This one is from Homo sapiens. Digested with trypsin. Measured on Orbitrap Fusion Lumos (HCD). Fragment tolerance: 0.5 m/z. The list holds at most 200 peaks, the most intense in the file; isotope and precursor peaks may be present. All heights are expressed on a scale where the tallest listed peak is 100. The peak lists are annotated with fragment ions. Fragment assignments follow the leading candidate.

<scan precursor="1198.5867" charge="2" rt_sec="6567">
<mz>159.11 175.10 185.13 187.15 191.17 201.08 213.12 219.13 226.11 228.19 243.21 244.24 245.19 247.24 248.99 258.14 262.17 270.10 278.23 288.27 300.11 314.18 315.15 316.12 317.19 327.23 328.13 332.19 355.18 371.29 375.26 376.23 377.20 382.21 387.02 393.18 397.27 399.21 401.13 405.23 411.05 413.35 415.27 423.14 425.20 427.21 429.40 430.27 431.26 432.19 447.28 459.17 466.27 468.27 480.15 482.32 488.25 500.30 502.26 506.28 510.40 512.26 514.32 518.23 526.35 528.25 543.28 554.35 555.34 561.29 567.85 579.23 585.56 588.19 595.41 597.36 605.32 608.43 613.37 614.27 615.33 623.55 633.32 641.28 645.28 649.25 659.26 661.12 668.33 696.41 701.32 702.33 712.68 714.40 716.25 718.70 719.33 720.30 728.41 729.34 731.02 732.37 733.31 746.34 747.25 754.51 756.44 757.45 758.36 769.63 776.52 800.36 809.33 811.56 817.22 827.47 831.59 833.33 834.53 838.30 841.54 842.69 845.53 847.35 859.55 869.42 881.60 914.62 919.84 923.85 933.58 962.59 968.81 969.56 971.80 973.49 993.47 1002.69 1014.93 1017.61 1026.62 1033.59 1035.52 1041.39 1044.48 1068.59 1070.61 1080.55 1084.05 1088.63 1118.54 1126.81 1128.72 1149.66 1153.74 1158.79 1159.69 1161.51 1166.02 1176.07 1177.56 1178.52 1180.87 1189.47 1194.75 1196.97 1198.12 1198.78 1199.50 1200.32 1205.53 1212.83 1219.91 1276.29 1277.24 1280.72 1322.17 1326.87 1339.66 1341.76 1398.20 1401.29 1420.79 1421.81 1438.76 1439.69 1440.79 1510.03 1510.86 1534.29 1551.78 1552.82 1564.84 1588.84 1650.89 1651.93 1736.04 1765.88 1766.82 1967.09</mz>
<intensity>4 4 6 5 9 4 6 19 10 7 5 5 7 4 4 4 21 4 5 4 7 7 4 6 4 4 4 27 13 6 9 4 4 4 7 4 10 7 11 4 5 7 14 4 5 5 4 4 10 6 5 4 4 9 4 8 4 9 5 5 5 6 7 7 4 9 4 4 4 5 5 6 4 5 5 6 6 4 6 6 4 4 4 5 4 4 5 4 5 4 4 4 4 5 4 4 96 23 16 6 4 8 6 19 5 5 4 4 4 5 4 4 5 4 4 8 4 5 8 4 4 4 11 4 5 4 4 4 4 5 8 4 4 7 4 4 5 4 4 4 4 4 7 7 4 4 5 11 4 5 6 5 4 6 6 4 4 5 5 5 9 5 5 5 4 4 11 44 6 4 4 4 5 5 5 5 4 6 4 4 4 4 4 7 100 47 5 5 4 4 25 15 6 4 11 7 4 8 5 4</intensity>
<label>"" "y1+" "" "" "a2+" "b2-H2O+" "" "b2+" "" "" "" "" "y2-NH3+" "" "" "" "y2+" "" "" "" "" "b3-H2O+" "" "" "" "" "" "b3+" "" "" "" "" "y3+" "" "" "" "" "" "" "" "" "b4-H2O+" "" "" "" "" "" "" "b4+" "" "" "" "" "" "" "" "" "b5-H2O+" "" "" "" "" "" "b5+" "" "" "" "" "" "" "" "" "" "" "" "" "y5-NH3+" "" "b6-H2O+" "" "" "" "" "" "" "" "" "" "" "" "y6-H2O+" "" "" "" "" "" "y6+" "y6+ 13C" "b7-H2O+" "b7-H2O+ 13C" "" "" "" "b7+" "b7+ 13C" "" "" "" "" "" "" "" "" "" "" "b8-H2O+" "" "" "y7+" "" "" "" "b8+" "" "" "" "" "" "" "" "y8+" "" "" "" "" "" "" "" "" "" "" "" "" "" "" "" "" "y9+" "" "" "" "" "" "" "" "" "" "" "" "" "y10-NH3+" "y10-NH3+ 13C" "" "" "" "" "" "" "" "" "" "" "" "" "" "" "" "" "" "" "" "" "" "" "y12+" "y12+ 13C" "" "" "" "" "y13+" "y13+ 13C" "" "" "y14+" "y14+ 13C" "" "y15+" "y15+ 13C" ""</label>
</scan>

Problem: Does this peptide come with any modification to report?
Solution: The answer is no.

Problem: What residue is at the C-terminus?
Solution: R (arginine).

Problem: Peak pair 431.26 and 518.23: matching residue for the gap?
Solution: The peaks are 86.97 apart, matching serine (S) with residue mass 87.03.

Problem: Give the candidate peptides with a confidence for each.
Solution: SMIVSLDVLPFNFVDPNMDSR (0.99)

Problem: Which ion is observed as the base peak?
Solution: The signal at m/z 1438.76 corresponds to y12+, namely the last 12 residues (PFNFVDPNMDSR), charge 1+.

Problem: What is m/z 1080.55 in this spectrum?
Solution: The peak at m/z 1080.55 is assigned to y9+, which represents the last 9 residues (FVDPNMDSR), charge 1+.

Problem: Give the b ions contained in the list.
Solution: b2, b3, b4, b5, b7 and b8.